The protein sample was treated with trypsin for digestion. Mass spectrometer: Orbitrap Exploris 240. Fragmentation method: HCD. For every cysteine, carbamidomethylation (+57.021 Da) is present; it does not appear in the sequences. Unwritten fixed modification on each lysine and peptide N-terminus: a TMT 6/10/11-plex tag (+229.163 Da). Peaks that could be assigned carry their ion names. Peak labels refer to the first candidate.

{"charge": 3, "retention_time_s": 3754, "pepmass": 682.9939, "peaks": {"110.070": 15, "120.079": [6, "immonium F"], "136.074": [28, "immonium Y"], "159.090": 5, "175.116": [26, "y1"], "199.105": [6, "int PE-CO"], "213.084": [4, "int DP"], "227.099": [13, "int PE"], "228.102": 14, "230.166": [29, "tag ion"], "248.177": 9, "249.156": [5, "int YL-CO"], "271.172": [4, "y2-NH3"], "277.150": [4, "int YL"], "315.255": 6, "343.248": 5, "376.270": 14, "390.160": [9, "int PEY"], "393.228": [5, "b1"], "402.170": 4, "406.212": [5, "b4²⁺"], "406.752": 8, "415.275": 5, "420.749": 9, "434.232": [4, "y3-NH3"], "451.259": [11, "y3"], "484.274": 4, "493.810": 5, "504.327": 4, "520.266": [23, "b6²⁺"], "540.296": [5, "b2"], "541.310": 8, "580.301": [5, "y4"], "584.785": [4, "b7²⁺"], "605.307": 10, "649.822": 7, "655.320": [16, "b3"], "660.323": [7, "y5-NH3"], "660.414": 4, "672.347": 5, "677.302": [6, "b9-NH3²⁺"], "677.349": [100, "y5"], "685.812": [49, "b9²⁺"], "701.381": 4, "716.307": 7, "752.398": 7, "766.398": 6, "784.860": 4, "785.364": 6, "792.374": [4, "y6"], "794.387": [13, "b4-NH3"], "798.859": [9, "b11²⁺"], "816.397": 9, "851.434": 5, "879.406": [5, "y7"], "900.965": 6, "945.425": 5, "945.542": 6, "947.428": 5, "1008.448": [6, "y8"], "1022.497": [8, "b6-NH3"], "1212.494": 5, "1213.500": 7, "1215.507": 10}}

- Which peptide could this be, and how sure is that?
  #1 YFDRIN[Deamidated]ESDPEYLR: 95%